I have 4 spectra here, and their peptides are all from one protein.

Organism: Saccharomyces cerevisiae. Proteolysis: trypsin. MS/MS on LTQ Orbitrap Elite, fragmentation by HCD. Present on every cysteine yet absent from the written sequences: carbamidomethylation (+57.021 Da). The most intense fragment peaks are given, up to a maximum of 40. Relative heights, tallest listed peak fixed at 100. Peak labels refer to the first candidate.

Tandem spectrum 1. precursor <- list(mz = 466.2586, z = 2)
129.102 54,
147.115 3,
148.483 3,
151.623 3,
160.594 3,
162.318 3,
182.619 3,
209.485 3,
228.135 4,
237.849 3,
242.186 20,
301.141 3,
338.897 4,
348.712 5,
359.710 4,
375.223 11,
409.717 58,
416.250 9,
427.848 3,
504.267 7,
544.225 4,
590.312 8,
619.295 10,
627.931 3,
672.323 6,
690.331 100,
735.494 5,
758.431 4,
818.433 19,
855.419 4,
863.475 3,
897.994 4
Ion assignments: y1-H2O+ 129.102 | y1+ 147.115 | b2+ 242.186 | y4-H2O++ 301.141 | y2+ 375.223 | y6++ 409.717 | y3+ 504.267 | internal-ADEK(+100.02) 544.225 | y4+ 619.295 | y5-H2O+ 672.323 | y5+ 690.331 | y6+ 818.433
ID: IKADEK(+100.02)K
ID confidence: 0.98
Could also be: none in contention

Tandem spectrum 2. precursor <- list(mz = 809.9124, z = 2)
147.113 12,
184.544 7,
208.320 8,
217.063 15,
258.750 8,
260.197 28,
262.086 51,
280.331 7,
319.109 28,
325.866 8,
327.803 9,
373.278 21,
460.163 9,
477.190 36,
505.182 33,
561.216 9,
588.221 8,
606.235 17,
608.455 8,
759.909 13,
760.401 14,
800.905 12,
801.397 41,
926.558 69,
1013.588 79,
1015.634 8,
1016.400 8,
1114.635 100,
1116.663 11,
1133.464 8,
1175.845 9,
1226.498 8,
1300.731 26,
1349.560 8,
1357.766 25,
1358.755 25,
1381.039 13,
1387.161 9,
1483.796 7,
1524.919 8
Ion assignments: y1+ 147.113 | y2+ 260.197 | b2+ 262.086 | b3+ 319.109 | y3+ 373.278 | a4+ 477.190 | b4+ 505.182 | b5-H2O+ 588.221 | b5+ 606.235 | precursor-H2O++ 800.905 | precursor-NH3++ 801.397 | y7+ 926.558 | y8+ 1013.588 | y9+ 1114.635 | b9+ 1133.464
ID: M(+15.99)NGWTSPK(+100.02)DIILK
ID confidence: 0.99
Could also be: none in contention

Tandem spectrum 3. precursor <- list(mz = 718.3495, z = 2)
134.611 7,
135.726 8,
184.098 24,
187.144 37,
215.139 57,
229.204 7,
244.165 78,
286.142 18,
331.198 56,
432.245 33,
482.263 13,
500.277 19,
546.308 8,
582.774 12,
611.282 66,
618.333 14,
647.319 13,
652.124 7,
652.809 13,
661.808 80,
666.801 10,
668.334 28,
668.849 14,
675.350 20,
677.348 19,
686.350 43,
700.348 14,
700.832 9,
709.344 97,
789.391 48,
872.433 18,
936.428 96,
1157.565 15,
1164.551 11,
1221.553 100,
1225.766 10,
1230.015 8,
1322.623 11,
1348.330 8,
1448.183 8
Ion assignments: a2+ 187.144 | b2+ 215.139 | y2+ 244.165 | internal-GK(+100.02) 286.142 | y3+ 331.198 | y4+ 432.245 | b4-H2O+ 482.263 | b4+ 500.277 | y9++ 582.774 | y10++ 611.282 | y5+ 618.333 | b5+ 647.319 | y11-H2O++ 652.809 | y11++ 661.808 | y6+ 675.350 | precursor-CH4SO++ 686.350 | precursor-H2O++ 709.344 | y7+ 789.391 | y8-CH4SO+ 872.433 | y8+ 936.428 | y10-CH4SO+ 1157.565 | y9+ 1164.551 | y10+ 1221.553 | y11+ 1322.623
ID: LTGK(+100.02)M(+15.99)NGWTSPK
ID confidence: 0.99
Could also be: none in contention

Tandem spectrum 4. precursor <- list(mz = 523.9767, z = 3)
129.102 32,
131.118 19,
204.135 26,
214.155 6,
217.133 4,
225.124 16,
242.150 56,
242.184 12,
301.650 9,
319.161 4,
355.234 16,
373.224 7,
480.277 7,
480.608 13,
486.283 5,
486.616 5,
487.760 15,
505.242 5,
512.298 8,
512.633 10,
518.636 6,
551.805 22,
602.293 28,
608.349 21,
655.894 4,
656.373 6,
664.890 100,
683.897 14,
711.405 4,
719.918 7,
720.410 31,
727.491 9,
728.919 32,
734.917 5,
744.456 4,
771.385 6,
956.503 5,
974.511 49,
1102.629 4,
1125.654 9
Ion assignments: y1-H2O+ 129.102 | y2+ 204.135 | a2+ 214.155 | b2-NH3+ 225.124 | b2+ 242.150 | y5++ 301.650 | y3+ 319.161 | b3+ 355.234 | internal-KPF 373.224 | y12+++ 486.283 | y12+++ M+1 486.616 | y8++ 487.760 | y4+ 505.242 | y9++ 551.805 | y5+ 602.293 | y10++ 608.349 | y11-NH3++ 656.373 | y11++ 664.890 | b11++ 683.897 | y12-H2O++ 719.918 | y12-NH3++ 720.410 | y12++ 728.919 | internal-PFKPWD 771.385 | y8-H2O+ 956.503 | y8+ 974.511
ID: LQLLKPFKPWDGK
ID confidence: 0.99
Could also be: none in contention

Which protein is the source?
Aconitate hydratase, mitochondrial (ACO1, P19414).

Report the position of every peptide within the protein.
LTGKMNGWTSPK (230-241), MNGWTSPKDIILK (234-246), LQLLKPFKPWDGK (562-574), IKADEKK (772-778).

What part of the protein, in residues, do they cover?
The peptides cover 37 of the 778 residues, i.e. 5%.